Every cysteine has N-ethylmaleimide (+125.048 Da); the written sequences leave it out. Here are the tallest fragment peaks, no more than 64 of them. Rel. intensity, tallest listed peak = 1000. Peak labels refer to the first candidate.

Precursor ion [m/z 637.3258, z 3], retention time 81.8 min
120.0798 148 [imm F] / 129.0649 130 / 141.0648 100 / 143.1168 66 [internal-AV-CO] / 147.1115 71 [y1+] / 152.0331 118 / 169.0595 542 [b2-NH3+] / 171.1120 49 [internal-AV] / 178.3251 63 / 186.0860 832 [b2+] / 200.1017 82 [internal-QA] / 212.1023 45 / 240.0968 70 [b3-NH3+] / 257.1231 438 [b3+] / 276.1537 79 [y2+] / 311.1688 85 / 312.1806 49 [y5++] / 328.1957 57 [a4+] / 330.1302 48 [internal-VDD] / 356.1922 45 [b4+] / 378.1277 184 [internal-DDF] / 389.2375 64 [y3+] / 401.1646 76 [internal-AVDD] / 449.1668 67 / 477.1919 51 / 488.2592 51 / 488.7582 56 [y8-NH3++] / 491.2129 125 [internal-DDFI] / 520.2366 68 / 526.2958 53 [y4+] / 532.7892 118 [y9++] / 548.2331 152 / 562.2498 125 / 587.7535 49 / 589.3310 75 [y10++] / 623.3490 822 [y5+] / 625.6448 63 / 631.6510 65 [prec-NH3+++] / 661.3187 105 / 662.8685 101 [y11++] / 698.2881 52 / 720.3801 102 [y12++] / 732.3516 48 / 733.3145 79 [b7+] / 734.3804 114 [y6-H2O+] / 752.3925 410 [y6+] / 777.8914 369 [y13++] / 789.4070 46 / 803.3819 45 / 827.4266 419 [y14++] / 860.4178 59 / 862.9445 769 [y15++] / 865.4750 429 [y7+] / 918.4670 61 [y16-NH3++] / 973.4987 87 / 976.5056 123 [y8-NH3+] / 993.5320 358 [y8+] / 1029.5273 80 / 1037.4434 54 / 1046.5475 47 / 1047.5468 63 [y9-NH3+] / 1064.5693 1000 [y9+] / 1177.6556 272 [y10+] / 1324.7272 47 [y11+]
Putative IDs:
1. GQAVDDFIAQLEPHLEK	99%
Modified residues: none | Formula: C85H132N22O28 | Monoisotopic mass: 1908.9581 Da | Mass error: -1.3 ppm | Bond coverage: 15 of 16 | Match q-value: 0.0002 | Neutral mass: 1908.956 Da | Termini: one end was not made by the enzyme | Order not fixed by the main ion series: G1-Q2

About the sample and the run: Species in the dataset: Yarrowia lipolytica and Rhodotorula toruloides. Experimental condition: strain: IFO0880; material: cells; method: label-free data-dependent acquisition, Orbitrap Fusion Lumos. Digestion of the proteins employed trypsin. Fragmentation was done with HCD.